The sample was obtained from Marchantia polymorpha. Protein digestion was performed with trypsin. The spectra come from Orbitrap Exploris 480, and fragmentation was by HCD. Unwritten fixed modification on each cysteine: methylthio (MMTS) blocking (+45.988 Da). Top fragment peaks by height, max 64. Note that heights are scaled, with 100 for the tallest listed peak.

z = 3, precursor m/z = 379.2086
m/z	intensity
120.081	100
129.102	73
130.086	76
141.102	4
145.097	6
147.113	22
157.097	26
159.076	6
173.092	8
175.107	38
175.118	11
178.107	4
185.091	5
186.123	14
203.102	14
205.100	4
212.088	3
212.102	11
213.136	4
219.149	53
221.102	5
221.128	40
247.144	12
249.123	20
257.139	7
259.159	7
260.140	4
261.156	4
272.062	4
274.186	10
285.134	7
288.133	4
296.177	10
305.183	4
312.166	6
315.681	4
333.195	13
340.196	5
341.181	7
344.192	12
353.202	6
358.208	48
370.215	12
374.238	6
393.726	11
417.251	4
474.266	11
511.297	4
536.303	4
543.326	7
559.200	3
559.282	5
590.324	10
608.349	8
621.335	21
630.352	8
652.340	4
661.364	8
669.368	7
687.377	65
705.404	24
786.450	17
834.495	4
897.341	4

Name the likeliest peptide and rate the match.
TTFVGSGKPNK
ID confidence: 99%

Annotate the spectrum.
120.081 is immonium F; 129.102 is y1-H2O; 130.086 is y1-NH3; 147.113 is y1; 157.097 is int VG; 175.107 is a2; 185.091 is b2-H2O; 186.123 is int GK; 203.102 is b2; 212.102 is int PN; 219.149 is int FV-CO; 221.128 is int TF-CO; 247.144 is int FV; 249.123 is int TF; 261.156 is y2; 315.681 is y6 2+; 340.196 is y3-H2O; 341.181 is y3-NH3; 344.192 is y7 2+; 358.208 is y3; 393.726 is y8 2+; 543.326 is y5; 630.352 is y6; 669.368 is y7-H2O; 687.377 is y7; 786.450 is y8